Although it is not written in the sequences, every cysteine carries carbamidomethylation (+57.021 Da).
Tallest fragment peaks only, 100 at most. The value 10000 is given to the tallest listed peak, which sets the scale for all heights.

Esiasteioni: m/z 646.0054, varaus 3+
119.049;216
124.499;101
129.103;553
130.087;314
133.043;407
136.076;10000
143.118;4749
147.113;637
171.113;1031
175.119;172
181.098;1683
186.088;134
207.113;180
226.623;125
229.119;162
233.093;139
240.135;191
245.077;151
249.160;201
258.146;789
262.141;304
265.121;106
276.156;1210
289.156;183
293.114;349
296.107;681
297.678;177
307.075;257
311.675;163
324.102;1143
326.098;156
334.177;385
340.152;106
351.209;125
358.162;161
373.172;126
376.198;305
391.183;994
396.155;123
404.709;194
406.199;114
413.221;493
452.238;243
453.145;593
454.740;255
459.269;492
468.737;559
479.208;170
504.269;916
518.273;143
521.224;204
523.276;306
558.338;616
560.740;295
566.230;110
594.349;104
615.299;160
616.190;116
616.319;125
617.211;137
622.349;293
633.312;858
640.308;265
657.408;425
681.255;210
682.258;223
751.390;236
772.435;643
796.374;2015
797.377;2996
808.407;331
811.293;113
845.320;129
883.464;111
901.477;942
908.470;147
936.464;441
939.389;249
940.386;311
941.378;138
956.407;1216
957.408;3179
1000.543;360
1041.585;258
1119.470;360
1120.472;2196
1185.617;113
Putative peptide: SRAHAVEGQVEDVVGNLR
Certainty: 90%
Mass error: +1.1 ppm | Share of listed intensity explained: 15% | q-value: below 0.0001 | Source protein: Laminin subunit beta-3 (LAMB3, Q13751) | Neutral mass: 1934.994 Da
Fragment ions: y1 at 175.119; b4²⁺ at 226.623; b5²⁺ at 262.141; b6²⁺ at 311.675; b7²⁺ at 376.198; b8²⁺ at 404.709; b4 at 452.238; y4 at 459.269; b9²⁺ at 468.737; b10²⁺ at 518.273; b5 at 523.276; y5 at 558.338; a6 at 594.349; b6 at 622.349; b12²⁺ at 640.308; y6 at 657.408; b7 at 751.390; y7 at 772.435; b8 at 808.407; y8-H2O at 883.464; y8 at 901.477; a9 at 908.470; b9 at 936.464; y9 at 1000.543; y11 at 1185.617

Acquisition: The sample was obtained from Homo sapiens. Experimental condition: material: integrin adhesion complexes from keratinocytes; time: 72 h culture; extract: DTBP-crosslinked integrin adhesion complex isolation, in-gel trypsin digestion. Peptides were produced with trypsin as the protease. Spectra were acquired on Q Exactive HF.